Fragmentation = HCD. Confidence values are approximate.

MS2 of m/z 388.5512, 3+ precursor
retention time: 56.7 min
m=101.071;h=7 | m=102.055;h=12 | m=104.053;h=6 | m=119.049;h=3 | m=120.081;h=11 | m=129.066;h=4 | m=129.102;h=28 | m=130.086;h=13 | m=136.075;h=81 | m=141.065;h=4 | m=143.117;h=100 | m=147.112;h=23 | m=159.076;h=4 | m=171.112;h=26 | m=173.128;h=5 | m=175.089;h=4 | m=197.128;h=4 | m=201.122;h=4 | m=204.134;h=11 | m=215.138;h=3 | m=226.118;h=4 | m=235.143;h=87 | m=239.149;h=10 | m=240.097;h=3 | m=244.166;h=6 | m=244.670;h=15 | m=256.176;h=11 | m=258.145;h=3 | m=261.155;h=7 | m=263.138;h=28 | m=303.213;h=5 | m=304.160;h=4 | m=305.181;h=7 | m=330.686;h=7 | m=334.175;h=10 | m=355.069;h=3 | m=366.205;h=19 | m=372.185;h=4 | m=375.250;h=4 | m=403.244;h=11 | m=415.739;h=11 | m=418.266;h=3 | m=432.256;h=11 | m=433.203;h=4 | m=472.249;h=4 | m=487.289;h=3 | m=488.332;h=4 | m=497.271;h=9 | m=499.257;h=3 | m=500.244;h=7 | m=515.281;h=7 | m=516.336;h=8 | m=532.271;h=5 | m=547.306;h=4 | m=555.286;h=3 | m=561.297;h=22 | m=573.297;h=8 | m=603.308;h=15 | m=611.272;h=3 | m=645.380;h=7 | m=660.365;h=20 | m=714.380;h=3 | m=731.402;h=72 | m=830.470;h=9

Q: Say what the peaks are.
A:
147.112	y1+ +K
303.213	y2+ +R
432.256	y3+ +E
561.297	y4+ +E
660.365	y5+ +V
330.686	y5++
731.402	y6+ +A
366.205	y6++
830.470	y7+ +V
415.739	y7++
497.271	y8++ +Y
171.112	b2+ +AV
334.175	b3+ +Y
129.102	y1-H2O+
130.086	y1-NH3+
714.380	b7-H2O+
143.117	a2+
235.143	int. VY-CO
263.138	int. VY
102.055	imm. E
136.075	imm. Y

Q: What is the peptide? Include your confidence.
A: AVYVAVEERK
Posterior probability: 0.99

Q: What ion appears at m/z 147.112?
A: The ion observed at m/z 147.112 is y1+. It represents the last residue (K), charge 1+.

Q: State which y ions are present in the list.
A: y1, y2, y3, y4, y5, y6, y7 and y8.

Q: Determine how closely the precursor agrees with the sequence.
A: The deviation from the calculated m/z of 388.5522 is -2.4 ppm.